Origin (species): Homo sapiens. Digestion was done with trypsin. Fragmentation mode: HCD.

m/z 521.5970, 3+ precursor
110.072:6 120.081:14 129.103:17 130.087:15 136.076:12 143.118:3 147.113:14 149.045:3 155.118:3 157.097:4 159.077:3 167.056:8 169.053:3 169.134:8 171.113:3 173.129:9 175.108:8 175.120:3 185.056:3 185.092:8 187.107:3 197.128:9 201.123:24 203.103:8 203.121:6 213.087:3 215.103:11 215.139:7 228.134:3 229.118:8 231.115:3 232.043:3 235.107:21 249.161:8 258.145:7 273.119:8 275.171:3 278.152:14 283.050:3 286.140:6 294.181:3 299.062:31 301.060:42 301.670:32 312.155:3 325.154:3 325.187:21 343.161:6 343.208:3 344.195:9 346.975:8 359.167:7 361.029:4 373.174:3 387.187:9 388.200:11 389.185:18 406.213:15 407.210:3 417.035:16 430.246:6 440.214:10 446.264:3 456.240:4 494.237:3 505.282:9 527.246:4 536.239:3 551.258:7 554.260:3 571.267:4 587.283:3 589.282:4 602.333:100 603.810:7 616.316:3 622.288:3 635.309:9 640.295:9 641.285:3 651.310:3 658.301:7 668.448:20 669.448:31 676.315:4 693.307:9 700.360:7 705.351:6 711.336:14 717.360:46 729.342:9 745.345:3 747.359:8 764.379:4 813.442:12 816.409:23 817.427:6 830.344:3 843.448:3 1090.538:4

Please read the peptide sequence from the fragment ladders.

The neutral mass calculated from the precursor m/z 521.5970 and charge 3+ is 1561.769 Da.

We read the y series from the C-terminus, starting from water plus a proton (19.018):
y1 147.113: +128.095 = K
y2 278.152: +131.039 = M
y3 406.213: +128.061 = Q
y4 505.282: +99.069 = V
y5 602.333: +97.051 = P
y6 717.360: +115.027 = D
From the last y ion to the whole peptide (MH+): 845.42 = a gap of unknown composition

Series: b; read from: N-terminus; start: a proton (1.007):
b2 203.103: +202.096 = a gap that fits A + M, or T + T (order open)
b ion 589.282: +386.179 = a gap of unknown composition
b ion 676.315: +87.033 = S
b ion 747.359: +71.044 = A

Across the two ladders, b 747.359 to the complement of y 717.360: 99.06 = V

Together the steps give (202.096 Da)(386.179 Da)SAVDPVQMK, with each open stretch written as its mass.

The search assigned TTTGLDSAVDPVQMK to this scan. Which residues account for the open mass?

TT accounts for the 202.096 gap (calc. 202.095).
TGLD accounts for the 386.179 gap (calc. 386.180).
Total: 1561.766 Da calculated, 1561.769 Da from the precursor.

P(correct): 99%
Labelled peaks: {"y1-H2O": 129.103, "y1-NH3": 130.087, "y1": 147.113, "a2": 175.108, "b2-H2O": 185.092, "b2": 203.103, "SAV internal": 258.145, "y2": 278.152, "b3-H2O": 286.140, "y5++": 301.670, "VDP internal": 312.155, "PVQ internal": 325.187, "b4-H2O": 343.161, "GLDS internal": 373.174, "TGLD internal": 387.187, "y3-H2O": 388.200, "y3-NH3": 389.185, "y3": 406.213, "DPVQ internal": 440.214, "y4": 505.282, "b6-H2O": 571.267, "b6": 589.282, "y5": 602.333, "b7-H2O": 658.301, "b7": 676.315, "y6": 717.360, "b8-H2O": 729.342, "b8": 747.359}